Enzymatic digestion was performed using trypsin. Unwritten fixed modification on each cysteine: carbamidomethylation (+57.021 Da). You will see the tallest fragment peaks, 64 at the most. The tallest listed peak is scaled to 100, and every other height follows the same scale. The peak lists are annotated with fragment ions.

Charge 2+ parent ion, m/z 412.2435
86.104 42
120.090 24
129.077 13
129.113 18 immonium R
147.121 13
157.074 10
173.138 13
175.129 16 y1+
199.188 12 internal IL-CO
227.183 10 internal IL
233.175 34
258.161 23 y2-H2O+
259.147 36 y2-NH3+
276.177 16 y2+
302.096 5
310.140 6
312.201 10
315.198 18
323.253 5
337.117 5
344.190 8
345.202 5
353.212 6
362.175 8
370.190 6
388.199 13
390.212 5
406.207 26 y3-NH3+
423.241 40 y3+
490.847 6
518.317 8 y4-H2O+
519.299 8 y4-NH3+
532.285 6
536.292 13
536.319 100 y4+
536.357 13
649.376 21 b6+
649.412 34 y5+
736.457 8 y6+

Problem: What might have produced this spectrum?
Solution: SSILFTR [99%]